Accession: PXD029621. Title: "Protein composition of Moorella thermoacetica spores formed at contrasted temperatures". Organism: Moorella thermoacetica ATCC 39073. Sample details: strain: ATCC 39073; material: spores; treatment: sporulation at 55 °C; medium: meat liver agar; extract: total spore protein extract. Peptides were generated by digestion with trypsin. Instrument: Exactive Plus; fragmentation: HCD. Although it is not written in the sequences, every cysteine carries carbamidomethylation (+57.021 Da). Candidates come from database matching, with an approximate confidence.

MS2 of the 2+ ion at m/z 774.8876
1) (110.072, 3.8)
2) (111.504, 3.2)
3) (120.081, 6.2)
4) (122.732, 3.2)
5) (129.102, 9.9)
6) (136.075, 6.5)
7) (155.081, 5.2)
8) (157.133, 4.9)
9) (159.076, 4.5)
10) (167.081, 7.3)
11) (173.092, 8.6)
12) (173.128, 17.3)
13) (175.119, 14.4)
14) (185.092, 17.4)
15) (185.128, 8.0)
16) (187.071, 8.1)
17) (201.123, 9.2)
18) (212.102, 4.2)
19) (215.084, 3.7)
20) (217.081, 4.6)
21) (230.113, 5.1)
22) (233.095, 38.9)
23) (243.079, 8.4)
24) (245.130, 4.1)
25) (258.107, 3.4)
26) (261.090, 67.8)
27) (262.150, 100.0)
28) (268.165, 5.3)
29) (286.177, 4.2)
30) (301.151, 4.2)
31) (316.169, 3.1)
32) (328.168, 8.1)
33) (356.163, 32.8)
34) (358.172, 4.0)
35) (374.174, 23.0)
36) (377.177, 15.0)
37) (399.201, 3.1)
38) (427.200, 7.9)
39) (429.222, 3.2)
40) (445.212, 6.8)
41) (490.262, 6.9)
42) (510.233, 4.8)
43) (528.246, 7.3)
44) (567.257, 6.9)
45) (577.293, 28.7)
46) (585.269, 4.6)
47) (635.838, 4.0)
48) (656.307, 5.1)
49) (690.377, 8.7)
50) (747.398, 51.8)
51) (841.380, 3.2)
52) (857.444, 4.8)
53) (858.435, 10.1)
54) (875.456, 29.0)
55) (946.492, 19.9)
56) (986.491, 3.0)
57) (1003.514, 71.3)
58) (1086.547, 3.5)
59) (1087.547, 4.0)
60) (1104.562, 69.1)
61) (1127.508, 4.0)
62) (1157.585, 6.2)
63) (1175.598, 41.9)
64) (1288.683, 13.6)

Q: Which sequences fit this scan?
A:
1. EMLATGAQGLSLDSR (99%)

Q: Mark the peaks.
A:
ion	m/z
internal AT-H2O	155.081
internal LA-CO	157.133
internal TG	159.076
internal AT	173.092
internal LS-CO	173.128
y1	175.119
internal LA	185.128
internal LS	201.123
internal ATG-H2O	212.102
internal ATG	230.113
a2	233.095
b2-H2O	243.079
internal ML	245.130
b2	261.090
y2	262.150
internal LAT-H2O	268.165
internal LAT	286.177
internal ATGA	301.151
internal MLA	316.169
b3-H2O	356.163
internal TGAQ	358.172
b3	374.174
y3	377.177
b4-H2O	427.200
y8-H2O 2+	429.222
b4	445.212
y4	490.262
b5-H2O	528.246
y5	577.293
b6-H2O	585.269
y13-H2O 2+	635.838
b7-H2O	656.307
y6	690.377
y7	747.398
b9-H2O	841.380
y8-H2O	857.444
y8-NH3	858.435
y8	875.456
y9	946.492
y10-NH3	986.491
y10	1003.514
y11-H2O	1086.547
y11-H2O M+1	1087.547
y11	1104.562
y12-H2O	1157.585
y12	1175.598
y13	1288.683

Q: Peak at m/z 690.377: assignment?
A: m/z 690.377 is y6: the last 6 residues (LSLDSR), charge 1+.

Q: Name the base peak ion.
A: m/z 262.150: y2, the last 2 residues (SR), charge 1+.